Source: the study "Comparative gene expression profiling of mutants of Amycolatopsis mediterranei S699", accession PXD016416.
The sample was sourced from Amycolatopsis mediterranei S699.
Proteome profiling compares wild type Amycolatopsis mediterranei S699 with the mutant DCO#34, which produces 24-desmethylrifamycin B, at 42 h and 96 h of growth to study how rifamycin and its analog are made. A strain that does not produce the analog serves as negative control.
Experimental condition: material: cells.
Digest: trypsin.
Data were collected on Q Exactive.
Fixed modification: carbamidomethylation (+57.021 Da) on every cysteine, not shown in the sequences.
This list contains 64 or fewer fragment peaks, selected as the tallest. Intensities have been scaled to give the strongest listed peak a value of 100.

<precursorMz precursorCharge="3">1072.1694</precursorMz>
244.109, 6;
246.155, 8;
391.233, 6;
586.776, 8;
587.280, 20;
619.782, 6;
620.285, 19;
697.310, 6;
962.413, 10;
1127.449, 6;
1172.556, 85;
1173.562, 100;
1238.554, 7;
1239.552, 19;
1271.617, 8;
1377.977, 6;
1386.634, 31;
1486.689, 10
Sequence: HGQSTWNAENLFTGWVDVPLSEQGEGEAR
Chance of being right: 0.90
Formula: C140H204N40O48
Calculated mass: 3213.4752 Da
Precursor mass error: +3.5 ppm
Bond coverage: 8 of 28
From protein: 2,3-bisphosphoglycerate-dependent phosphoglycerate mutase (gpmA, A0A9R0NQX3)
Protein's organism: Amycolatopsis mediterranei
Precursor neutral mass: 3213.486 Da
Order not fixed by the main ion series: H1-W6, N7-L11, F12-T13, G14-V16, P19-L20, S21-E27, A28-R29
Peaks accounted for:
244.109, 6 (internal GW);
246.155, 8 (y2);
391.233, 6 (?);
586.776, 8 (y11++);
587.280, 20 (?);
619.782, 6 (b11++);
620.285, 19 (?);
697.310, 6 (b6);
962.413, 10 (y9);
1127.449, 6 (?);
1172.556, 85 (y11);
1173.562, 100 (y11 iso1);
1238.554, 7 (b11);
1239.552, 19 (?);
1271.617, 8 (y12);
1377.977, 6 (?);
1386.634, 31 (y13);
1486.689, 10 (b13)